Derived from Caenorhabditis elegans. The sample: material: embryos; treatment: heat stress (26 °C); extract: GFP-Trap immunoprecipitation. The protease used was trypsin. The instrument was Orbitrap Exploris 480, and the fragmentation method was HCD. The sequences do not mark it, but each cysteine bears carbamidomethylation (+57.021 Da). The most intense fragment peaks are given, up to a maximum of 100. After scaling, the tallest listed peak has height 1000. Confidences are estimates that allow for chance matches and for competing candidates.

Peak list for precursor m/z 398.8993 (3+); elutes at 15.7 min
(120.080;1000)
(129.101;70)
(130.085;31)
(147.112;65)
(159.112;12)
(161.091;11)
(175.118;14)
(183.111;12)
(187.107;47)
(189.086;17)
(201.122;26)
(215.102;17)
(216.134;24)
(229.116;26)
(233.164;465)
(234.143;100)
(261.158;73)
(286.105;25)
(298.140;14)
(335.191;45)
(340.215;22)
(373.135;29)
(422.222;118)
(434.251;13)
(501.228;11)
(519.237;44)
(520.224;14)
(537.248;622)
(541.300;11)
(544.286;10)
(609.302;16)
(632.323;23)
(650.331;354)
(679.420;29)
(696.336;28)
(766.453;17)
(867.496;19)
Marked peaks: {"y1-18": 129.101, "y1": 147.112, "y1-17": 130.085, "y6": 679.420, "a2": 201.122, "b2": 229.116, "y6(2+)": 340.215, "y8": 867.496, "y7": 766.453, "y8(2+)": 434.251, "y10(2+)": 541.300}
Proposed sequence: IDVTSPGHLKK
Est. probability: 90%
PTMs: none
Elemental formula: C53H91N15O16
Calculated mass: 1193.6768 Da
Mass error: -0.6 ppm
Matched intensity: 10%
Cleavages seen: 6 of 10
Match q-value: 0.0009
Protein: Glutamine/asparagine-rich protein mdt-30 (mdt-30, P34428)
Protein's organism: Caenorhabditis elegans
Precursor neutral mass: 1193.676 Da
Residues whose order the peaks leave open: P6-K10